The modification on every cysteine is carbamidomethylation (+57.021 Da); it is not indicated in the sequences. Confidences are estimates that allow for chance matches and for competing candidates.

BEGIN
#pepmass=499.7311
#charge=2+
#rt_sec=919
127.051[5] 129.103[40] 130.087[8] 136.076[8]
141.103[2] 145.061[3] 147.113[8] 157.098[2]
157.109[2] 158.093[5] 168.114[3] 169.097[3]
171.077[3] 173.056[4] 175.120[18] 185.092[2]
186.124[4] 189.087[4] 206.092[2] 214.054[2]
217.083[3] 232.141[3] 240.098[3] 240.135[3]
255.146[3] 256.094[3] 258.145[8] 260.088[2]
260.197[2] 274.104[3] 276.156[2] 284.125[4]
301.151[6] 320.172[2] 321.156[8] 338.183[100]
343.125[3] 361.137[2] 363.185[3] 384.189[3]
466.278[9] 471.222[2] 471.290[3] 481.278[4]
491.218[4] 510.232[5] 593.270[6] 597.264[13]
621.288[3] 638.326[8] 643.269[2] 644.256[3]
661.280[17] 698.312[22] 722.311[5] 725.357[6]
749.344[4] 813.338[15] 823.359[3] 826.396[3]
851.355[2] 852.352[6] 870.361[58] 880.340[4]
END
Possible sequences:
1. KGDTSGDYR (99%)
Modified residues: none; Molecular formula: C40H63N13O17; Intensity explained: 69%; Cleavages seen: 7 of 8; Organism: Homo sapiens; Neutral mass: 997.448 Da
Assigned peaks:
* 127.051 = internal-SG-H2O
* 136.076 = imm Y
* 145.061 = internal-SG
* 157.109 = y1-H2O
* 158.093 = y1-NH3
* 168.114 = b2-H2O
* 169.097 = b2-NH3
* 171.077 = internal-TS-H2O
* 173.056 = internal-GD
* 175.120 = y1
* 186.124 = b2
* 189.087 = internal-TS
* 217.083 = internal-DT
* 256.094 = internal-GDT-H2O
* 260.088 = internal-SGD
* 274.104 = internal-GDT
* 284.125 = b3-NH3
* 301.151 = b3
* 320.172 = y2-H2O
* 321.156 = y2-NH3
* 338.183 = y2
* 361.137 = internal-GDTS
* 384.189 = b4-H2O
* 471.222 = b5-H2O
* 491.218 = precursor-NH3²⁺
* 510.232 = y4
* 597.264 = y5
* 643.269 = b7-H2O
* 644.256 = b7-NH3
* 661.280 = b7
* 698.312 = y6
* 813.338 = y7
* 852.352 = y8-H2O
* 870.361 = y8

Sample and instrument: The sample was prepared from Homo sapiens. Ion dissociation was performed by HCD.